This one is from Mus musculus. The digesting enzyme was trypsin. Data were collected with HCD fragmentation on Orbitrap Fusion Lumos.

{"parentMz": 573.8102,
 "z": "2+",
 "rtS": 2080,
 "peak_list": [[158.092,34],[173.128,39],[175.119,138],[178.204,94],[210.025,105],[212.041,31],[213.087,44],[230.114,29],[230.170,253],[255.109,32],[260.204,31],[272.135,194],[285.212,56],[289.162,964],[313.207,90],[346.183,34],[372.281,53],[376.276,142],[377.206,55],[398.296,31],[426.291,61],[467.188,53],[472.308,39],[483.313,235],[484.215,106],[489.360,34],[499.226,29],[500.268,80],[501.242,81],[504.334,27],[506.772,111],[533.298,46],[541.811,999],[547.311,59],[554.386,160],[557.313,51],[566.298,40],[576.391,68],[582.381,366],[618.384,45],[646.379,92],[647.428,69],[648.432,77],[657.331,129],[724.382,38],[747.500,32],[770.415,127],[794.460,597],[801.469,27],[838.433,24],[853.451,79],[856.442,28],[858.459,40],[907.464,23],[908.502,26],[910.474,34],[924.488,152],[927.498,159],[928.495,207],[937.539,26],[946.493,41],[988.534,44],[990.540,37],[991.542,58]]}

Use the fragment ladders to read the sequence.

The precursor is at m/z 573.8102, its charge is 2+, and its neutral mass is 1145.606 Da.

y series (read from the C-terminus; start 19.018, water plus a proton):
y1 175.119: +156.101 = R
y2 289.162: +114.043 = N
y4 501.242: +212.080 = perhaps D + P (order unknown)
y 657.331: +156.089 = perhaps R, or G + V (order unknown)
y 770.415: +113.084 = L/I
Mass difference, last y ion to MH+: 376.20 = M(+15.99) with the terminal +229.16

With a proton (1.007) as the starting point, the b ladder from the N-terminus reads:
b1 377.206: +376.199 = M(+15.99) with the terminal +229.16
b3 547.311: +170.105 = perhaps A + V, or G + L/I (order unknown)
b4 646.379: +99.068 = V
b6 858.459: +212.080 = perhaps D + P (order unknown)
The whole peptide (MH+ - H2O) lies 270.14 above the last b ion, matching perhaps N + R (order unknown)

b 547.311 plus y 657.331 differs from the neutral mass plus two protons by 57.02 = G

These singly charged ions give only part of the sequence: (+229.16)-M(+15.99)LGV<212.080>NR. Leu and Ile weigh the same, so both are written L.

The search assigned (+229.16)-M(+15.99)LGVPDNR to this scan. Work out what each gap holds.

PD weighs 212.080, for the gap of 212.080.
Peptide mass: 1145.607 Da (calculated).

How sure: almost certain
Assignments: {"158.092": "y(1)-NH3", "175.119": "y(1)", "230.170": "intact tag", "272.135": "y(2)-NH3", "289.162": "y(2)", "377.206": "b(1)", "426.291": "b(2)-CH4SO", "483.313": "b(3)-CH4SO", "484.215": "y(4)-NH3", "501.242": "y(4)", "541.811": "p-CH4SO^2+", "547.311": "b(3)", "582.381": "b(4)-CH4SO", "618.384": "a(4)", "646.379": "b(4)", "657.331": "y(6)", "770.415": "y(7)", "794.460": "b(6)-CH4SO", "858.459": "b(6)", "908.502": "b(7)-CH4SO"}